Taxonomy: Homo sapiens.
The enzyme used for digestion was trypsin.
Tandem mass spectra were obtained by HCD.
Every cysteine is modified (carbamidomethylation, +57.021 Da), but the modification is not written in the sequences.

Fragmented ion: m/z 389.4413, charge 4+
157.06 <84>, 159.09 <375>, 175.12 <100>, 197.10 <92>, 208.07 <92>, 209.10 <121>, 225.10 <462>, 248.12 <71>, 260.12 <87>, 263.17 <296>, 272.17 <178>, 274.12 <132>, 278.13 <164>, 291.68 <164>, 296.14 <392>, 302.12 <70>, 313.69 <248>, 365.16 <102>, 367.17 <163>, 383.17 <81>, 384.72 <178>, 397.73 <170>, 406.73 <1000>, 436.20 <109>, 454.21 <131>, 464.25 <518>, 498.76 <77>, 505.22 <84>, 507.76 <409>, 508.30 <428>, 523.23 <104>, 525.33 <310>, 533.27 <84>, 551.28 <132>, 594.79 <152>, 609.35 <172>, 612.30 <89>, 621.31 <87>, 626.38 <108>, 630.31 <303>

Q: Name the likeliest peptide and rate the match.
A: ASHASSSDWTPRPR [high]

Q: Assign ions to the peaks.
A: 159.09 -> imm W | 175.12 -> y1 | 197.10 -> int(SH-28) | 209.10 -> int(HA) | 225.10 -> int(SH) | 263.17 -> y4^2 | 272.17 -> y2 | 274.12 -> int(DW-28) | 278.13 -> b3-18 | 296.14 -> b3 | 302.12 -> int(DW) | 313.69 -> y5^2 | 367.17 -> b4 | 383.17 -> int(SHAS) | 397.73 -> y6-18^2 | 406.73 -> y6^2 | 436.20 -> b5-18 | 454.21 -> b5 | 464.25 -> y7^2 | 498.76 -> y8-18^2 | 507.76 -> y8^2 | 508.30 -> y4-17 | 523.23 -> b6-18 | 525.33 -> y4 | 551.28 -> y9^2 | 594.79 -> y10^2 | 609.35 -> y5-17 | 621.31 -> y11-18^2 | 626.38 -> y5 | 630.31 -> y11^2

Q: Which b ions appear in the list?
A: b3, b4 and b5.

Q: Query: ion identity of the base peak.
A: The peak at m/z 406.73 is y6^2: the last 6 residues (WTPRPR), charge 2+.

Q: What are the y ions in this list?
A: y1, y2, y4, y5, y6, y7, y8, y9, y10 and y11.

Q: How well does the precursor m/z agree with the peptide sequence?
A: Calculated m/z 389.4407 implies an error of +1.7 ppm.